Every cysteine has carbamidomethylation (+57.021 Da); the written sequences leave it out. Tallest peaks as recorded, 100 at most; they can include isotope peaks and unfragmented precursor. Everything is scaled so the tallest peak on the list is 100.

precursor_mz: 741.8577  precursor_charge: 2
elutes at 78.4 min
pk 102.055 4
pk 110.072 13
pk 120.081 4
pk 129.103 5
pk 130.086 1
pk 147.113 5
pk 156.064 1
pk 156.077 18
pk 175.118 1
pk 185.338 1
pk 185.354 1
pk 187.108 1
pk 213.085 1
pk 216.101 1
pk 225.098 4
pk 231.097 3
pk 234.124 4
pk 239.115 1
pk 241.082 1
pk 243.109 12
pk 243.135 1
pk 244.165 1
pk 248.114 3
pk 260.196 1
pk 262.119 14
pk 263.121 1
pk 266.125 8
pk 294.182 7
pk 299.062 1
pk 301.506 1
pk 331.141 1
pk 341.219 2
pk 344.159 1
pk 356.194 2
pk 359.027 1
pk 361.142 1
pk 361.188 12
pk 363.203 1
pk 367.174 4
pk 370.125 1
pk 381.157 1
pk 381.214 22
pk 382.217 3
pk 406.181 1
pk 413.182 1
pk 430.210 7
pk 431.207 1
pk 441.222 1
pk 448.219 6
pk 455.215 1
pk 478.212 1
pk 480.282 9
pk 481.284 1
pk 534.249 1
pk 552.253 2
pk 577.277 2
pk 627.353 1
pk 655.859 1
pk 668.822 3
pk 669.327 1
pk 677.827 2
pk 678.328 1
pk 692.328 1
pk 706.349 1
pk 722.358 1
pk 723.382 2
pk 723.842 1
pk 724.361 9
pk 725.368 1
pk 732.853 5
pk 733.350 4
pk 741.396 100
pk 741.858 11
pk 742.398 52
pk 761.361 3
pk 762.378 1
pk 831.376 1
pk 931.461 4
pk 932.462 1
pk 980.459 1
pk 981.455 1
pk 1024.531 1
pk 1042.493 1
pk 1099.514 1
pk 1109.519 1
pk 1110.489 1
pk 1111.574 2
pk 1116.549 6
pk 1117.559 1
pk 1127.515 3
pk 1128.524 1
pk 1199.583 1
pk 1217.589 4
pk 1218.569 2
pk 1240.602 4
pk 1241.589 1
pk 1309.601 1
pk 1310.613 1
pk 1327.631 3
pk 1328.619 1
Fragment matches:
ion	m/z
y1	156.077
y2	243.109
y3	356.194
y7	761.361
y9	931.461
y11	1116.549
y12	1217.589
y13++	677.827
b3	266.125
b4	367.174
b6	552.253
b8	722.358
b11	980.459
b12	1127.515
b13	1240.602
b14	1327.631
y2-H2O	225.098
y10-NH3	1042.493
y11-NH3	1099.514
y12-H2O	1199.583
y13-H2O++	668.822
b3-H2O	248.114
b5-H2O	406.181
b6-H2O	534.249
b12-H2O	1109.519
b12-NH3	1110.489
b14-NH3	1310.613
p-H2O++	732.853
p++	741.858
int HT	239.115
int TGQG	344.159
immonium H	110.072
immonium F	120.081
y13-H2O++ isotope	669.327
y13++ isotope	678.328
p-H2O++ isotope	733.350
y9 isotope	932.462
b11 isotope	981.455
y11 isotope	1117.559
b12 isotope	1128.524
Possible identities:
  GAHTGQGLGNSFLSH, 0.99
Formula: C63H95N21O21 | Calculated mass: 1481.7011 Da | Matched intensity: 31% | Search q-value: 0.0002 | Species: Gallus gallus | Neutral mass: 1481.701 Da | Residues the ladder does not order: G1-A2, G5-Q6, G7-L8, G9-S11

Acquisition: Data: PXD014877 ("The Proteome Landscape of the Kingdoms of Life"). Sample details: organism: Gallus gallus; fraction: high-pH fraction 7. Proteins were proteolysed with trypsin. Spectra were acquired by HCD fragmentation; the instrument was Q Exactive.